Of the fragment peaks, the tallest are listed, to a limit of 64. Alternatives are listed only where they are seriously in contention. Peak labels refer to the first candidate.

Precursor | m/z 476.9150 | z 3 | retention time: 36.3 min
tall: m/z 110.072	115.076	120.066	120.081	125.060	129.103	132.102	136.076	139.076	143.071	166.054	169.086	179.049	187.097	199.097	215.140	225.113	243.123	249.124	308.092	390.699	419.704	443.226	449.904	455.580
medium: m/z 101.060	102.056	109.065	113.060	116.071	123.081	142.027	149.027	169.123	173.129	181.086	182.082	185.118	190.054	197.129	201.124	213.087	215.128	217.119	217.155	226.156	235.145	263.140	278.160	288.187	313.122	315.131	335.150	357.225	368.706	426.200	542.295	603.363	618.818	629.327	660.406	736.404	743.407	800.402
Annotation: 102.056 = imm. E; 120.081 = imm. F; 136.076 = imm. Y; 166.054 = y(1); 249.124 = y(2)-CH4SO; 263.140 = b(5)-NH3++; 313.122 = y(2); 315.131 = int(GQE); 426.200 = b(4)-NH3; 443.226 = b(4); 455.580 = parent-CH4SO+++; 542.295 = b(5); 629.327 = b(6); 736.404 = y(6)-CH4SO; 800.402 = y(6)
Potential peptides:
* KGQEVSPKVYFM[+15.9949] (confidence 0.90)
Modified residues: oxidation on M12
Molecular formula: C65H101N15O19S
Monoisotopic mass: 1427.7119 Da
Error: +7.9 ppm
Intensity explained: 28%
Bonds covered: 5 of 11
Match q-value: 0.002
Protein match: Ubiquitin carboxyl-terminal hydrolase isozyme L1 (Uchl1, Q9R0P9)
Taxon: Mus musculus
Precursor neutral mass: 1427.723 Da
Residues whose order the peaks leave open: K1-E4, P7-Y10

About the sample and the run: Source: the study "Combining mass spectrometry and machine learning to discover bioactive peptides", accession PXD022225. Sample source (organism): Mus musculus. Recorded for this sample: material: brain; strain: C57BL/KS; genotype: Lepr db/+; health: lean control; time: age 15 weeks. The workflow contained no protease digestion step. Fragmentation type: HCD.